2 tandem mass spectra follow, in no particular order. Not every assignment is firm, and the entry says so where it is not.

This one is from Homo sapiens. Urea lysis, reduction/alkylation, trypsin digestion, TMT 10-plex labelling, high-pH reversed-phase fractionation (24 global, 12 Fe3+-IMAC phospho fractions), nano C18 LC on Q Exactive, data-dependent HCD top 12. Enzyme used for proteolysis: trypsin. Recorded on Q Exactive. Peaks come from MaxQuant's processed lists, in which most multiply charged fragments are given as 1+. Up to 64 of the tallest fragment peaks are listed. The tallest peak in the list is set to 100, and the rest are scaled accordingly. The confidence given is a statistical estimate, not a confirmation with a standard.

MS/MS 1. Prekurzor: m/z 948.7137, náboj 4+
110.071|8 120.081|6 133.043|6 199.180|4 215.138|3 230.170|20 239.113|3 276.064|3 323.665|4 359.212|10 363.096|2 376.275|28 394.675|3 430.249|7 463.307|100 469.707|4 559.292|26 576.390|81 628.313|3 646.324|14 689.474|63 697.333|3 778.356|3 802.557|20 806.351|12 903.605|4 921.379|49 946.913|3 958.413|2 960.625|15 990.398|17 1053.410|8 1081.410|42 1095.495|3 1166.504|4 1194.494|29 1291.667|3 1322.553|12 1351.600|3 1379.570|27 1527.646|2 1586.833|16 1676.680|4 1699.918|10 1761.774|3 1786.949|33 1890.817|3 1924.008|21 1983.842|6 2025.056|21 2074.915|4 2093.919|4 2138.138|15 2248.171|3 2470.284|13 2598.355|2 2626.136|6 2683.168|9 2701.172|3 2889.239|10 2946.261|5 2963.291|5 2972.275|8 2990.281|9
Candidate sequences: no confident match

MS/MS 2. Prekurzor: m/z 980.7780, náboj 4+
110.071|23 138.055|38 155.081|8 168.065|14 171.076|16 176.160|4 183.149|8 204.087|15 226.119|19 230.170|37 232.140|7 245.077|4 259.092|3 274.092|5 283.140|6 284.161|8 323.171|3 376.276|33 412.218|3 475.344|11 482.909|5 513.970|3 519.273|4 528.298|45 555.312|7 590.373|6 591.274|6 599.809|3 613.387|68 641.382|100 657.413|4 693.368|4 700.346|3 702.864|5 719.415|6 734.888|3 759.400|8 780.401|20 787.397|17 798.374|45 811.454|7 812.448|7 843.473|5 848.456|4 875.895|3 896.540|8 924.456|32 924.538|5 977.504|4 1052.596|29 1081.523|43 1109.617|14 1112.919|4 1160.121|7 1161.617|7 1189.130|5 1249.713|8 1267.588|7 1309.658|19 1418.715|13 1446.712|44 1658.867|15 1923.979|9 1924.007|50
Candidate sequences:
  [TMT6plex]-GPSGIP[Oxidation]GLQGPAGPIGP[Oxidation]QGLP[Oxidation]GLK[TMT6plex]GEP[Oxidation]GLP[Oxidation]GPP[Oxidation]GEGR	35%
  something unlisted	65%
Assigned peaks:
110.071|23(unknown) 138.055|38(unknown) 155.081|8(unknown) 168.065|14(unknown) 171.076|16(unknown) 176.160|4(unknown) 183.149|8(unknown) 204.087|15(unknown) 226.119|19(int GPA) 230.170|37(cleaved tag) 232.140|7(y2) 245.077|4(unknown) 259.092|3(unknown) 274.092|5(unknown) 283.140|6(int QGP) 284.161|8(int GIP[Oxidation]) 323.171|3(int PAGP) 376.276|33(unknown) 412.218|3(int P[Oxidation]GLQ) 475.344|11(unknown) 482.909|5(unknown) 513.970|3(unknown) 519.273|4(unknown) 528.298|45(b4) 555.312|7(unknown) 590.373|6(unknown) 591.274|6(unknown) 599.809|3(unknown) 613.387|68(a5) 641.382|100(b5) 657.413|4(int LK[TMT6plex]GE) 693.368|4(y19^3+) 700.346|3(unknown) 702.864|5(unknown) 719.415|6(unknown) 734.888|3(unknown) 759.400|8(unknown) 780.401|20(unknown) 787.397|17(unknown) 798.374|45(y8) 811.454|7(b7) 812.448|7(unknown) 843.473|5(unknown) 848.456|4(unknown) 875.895|3(unknown) 896.540|8(a8) 924.456|32(unknown) 924.538|5(b8) 977.504|4(unknown) 1052.596|29(b9) 1081.523|43(y11) 1109.617|14(b10) 1112.919|4(unknown) 1160.121|7(y21^2+) 1161.617|7(unknown) 1189.130|5(unknown) 1249.713|8(unknown) 1267.588|7(y13) 1309.658|19(unknown) 1418.715|13(unknown) 1446.712|44(unknown) 1658.867|15(unknown) 1923.979|9(unknown) 1924.007|50(unknown)